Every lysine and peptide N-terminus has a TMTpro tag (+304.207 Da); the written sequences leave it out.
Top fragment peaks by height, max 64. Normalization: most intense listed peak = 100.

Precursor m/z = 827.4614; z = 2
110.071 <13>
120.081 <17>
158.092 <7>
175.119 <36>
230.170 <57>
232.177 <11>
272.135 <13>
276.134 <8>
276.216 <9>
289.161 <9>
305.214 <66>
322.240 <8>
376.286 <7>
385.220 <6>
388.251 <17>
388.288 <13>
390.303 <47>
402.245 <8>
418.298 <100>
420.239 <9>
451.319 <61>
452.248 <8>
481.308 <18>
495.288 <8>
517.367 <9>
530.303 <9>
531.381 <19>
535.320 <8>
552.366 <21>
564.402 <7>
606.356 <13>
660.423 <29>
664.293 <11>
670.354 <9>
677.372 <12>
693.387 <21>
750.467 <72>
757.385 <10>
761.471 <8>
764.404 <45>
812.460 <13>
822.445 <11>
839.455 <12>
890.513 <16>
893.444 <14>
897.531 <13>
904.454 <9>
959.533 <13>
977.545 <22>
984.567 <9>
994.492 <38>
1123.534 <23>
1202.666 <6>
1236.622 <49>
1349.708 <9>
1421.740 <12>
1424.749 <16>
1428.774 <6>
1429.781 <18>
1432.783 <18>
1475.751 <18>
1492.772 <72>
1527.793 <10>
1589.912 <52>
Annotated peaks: 175.119 is y1+ +R; 289.161 is y2+ +N; 402.245 is y3+ +L; 530.303 is y4+ +Q; 677.372 is y5+ +F; 764.404 is y6+ +S; 893.444 is y7+ +E; 994.492 is y8+ +T; 1123.534 is y9+ +E; 1236.622 is y10+ +L; 418.298 is b1+ +L; 531.381 is b2+ +L; 660.423 is b3+ +E; 761.471 is b4+ +T; 890.513 is b5+ +E; 977.545 is b6+ +S; 158.092 is y1-NH3+; 272.135 is y2-NH3+; 385.220 is y3-NH3+; 959.533 is b6-H2O+; 390.303 is a1+; 276.134 is internal-FQ; 120.081 is immonium F; 305.214 is cleaved tag
Best hit: LLETESFQLNR
How sure: secure
Modifications: only the fixed ones
Molecular formula: C67[13C]7H121N17[15N]2O23
Monoisotopic mass: 1652.9058 Da
Precursor error: +1.5 ppm
Share of listed intensity explained: 46%
Bond coverage: 10 of 10
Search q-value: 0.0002
Protein match: Acetyl-CoA carboxylase 1 (Acaca, Q5SWU9)
Protein positions: 596-606
Residues the ladder does not order: none

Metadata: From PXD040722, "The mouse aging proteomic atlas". The sample is from Mus musculus. Sample details: strain: C57BL/6J; genotype: wild type; mixed in run: ages 6, 15, 24 and 30 months. The protease used was trypsin. The instrument was Orbitrap Fusion Lumos.